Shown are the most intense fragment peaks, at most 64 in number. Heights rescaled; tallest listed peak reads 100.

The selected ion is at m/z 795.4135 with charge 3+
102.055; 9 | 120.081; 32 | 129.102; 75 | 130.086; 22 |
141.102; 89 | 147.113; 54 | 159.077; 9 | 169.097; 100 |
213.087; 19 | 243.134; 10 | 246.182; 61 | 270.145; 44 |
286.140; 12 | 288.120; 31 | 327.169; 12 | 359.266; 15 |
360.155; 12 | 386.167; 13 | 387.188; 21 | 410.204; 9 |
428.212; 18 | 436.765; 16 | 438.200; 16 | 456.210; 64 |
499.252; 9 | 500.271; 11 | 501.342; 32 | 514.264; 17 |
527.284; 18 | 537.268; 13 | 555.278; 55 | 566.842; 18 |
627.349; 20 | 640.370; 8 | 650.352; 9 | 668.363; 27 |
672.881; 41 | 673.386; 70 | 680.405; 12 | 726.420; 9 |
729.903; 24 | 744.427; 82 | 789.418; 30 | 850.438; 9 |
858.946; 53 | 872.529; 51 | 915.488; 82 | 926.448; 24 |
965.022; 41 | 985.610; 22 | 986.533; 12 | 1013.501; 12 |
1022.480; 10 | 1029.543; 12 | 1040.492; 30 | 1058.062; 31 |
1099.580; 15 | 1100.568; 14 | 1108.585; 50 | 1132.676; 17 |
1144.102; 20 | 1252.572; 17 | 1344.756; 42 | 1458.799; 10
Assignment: PATGEVLEENPDFLKAGDAAIVK (confidence 0.90)
PTMs: none
Chemical formula: C106H170N26O36
Precursor mass error: -3.5 ppm
Bond coverage: 18 of 22
Protein: Elongation factor 1-alpha (tuf, Q6LXI1)
Organism: Methanococcus maripaludis
Fragment annotation:
102.055; 9 <imm. E> | 120.081; 32 <imm. F> | 129.102; 75 <y1-H2O> | 130.086; 22 <y1-NH3> |
141.102; 89 <a2> | 147.113; 54 <y1> | 159.077; 9 <int(TG)> | 169.097; 100 <b2> |
213.087; 19 <int(PD)> | 243.134; 10 <int(LE)> | 246.182; 61 <y2> | 270.145; 44 <b3> |
286.140; 12 <int(GEV)> | 288.120; 31 <int(TGE)> | 327.169; 12 <b4> | 359.266; 15 <y3> |
360.155; 12 <int(PDF)> | 386.167; 13 <?> | 387.188; 21 <int(TGEV)> | 410.204; 9 <?> |
428.212; 18 <a5> | 436.765; 16 <y9(2+)> | 438.200; 16 <b5-H2O> | 456.210; 64 <b5> |
499.252; 9 <?> | 500.271; 11 <?> | 501.342; 32 <y5> | 514.264; 17 <?> |
527.284; 18 <a6> | 537.268; 13 <b6-H2O> | 555.278; 55 <b6> | 566.842; 18 <y11(2+)> |
627.349; 20 <?> | 640.370; 8 <a7> | 650.352; 9 <b7-H2O> | 668.363; 27 <b7> |
672.881; 41 <y13(2+)> | 673.386; 70 <y7> | 680.405; 12 <?> | 726.420; 9 <y8-H2O> |
729.903; 24 <y14(2+)> | 744.427; 82 <y8> | 789.418; 30 <prec-H2O(3+)> | 850.438; 9 <y16-NH3(2+)> |
858.946; 53 <y16(2+)> | 872.529; 51 <y9> | 915.488; 82 <y17(2+)> | 926.448; 24 <b9> |
965.022; 41 <y18(2+)> | 985.610; 22 <y10> | 986.533; 12 <?> | 1013.501; 12 <b20(2+)> |
1022.480; 10 <b10-H2O> | 1029.543; 12 <y19(2+)> | 1040.492; 30 <b10> | 1058.062; 31 <y20(2+)> |
1099.580; 15 <y21-H2O(2+)> | 1100.568; 14 <?> | 1108.585; 50 <y21(2+)> | 1132.676; 17 <y11> |
1144.102; 20 <y22(2+)> | 1252.572; 17 <b12> | 1344.756; 42 <y13> | 1458.799; 10 <y14>

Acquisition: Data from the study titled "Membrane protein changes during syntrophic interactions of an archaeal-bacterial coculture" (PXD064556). The study covers Nitratidesulfovibrio vulgaris str. Hildenborough and Methanococcus maripaludis S2. Sample details: treatment: monoculture; material: whole cells; medium: CCMA medium, anaerobic, 37 °C; time: stationary phase. The sample was digested using trypsin. Mass spectrometer Orbitrap Exploris 480, fragmentation HCD.